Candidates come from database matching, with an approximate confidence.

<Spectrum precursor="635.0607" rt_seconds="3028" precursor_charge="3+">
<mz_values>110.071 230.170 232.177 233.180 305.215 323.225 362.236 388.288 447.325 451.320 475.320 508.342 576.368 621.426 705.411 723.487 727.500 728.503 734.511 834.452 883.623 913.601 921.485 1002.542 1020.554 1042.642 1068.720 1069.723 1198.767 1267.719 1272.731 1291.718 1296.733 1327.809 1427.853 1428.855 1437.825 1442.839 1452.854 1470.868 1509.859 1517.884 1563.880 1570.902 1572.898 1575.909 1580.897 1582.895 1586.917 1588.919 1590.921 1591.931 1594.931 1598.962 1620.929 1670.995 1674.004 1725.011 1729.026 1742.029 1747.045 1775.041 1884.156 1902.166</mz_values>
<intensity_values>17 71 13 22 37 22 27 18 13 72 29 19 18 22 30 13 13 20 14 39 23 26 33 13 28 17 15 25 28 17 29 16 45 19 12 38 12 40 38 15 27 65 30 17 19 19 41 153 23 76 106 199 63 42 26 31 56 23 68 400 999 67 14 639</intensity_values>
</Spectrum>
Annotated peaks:
ion	m/z
y1 +K[+304.2071]	451.320
y2 +K[+304.2071]	883.623
y4 +SV	1069.723
y5 +E	1198.767
y6 +E	1327.809
y7 +T	1428.855
b1 +[+304.2071]-G	362.236
b2 +I	475.320
b3 +T	576.368
b4 +E	705.411
b5 +E	834.452
b6 +S	921.485
b7 +V	1020.554
b8 +K[+304.2071]	1452.854
b7-H2O	1002.542
a2	447.325
whole tag	305.215
Putative IDs:
1) [+304.2071]-GITEESVK[+304.2071]K[+304.2071] 0.90
Mods: a TMTpro tag on the N-terminus, a TMTpro tag on K8 and a TMTpro tag on K9
Theoretical neutral mass: 1902.1608 Da
Precursor error: -0.3 ppm
Intensity explained: 12%
Bond coverage: 8 of 8
Protein: Apoptotic chromatin condensation inducer in the nucleus (Acin1, E9PST5)
Organism: Rattus norvegicus
Observed mass: 1902.160 Da
Residues the ladder does not order: none

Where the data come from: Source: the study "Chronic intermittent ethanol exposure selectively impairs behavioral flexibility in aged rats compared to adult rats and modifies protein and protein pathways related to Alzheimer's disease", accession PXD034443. The biological material was derived from Rattus norvegicus. Conditions of this sample: material: hippocampus; time: young adult (8 weeks old at start); tmt mix: ethanol gavage and water gavage rats; fraction: 5. The protease used was trypsin. Data were collected on Q Exactive HF.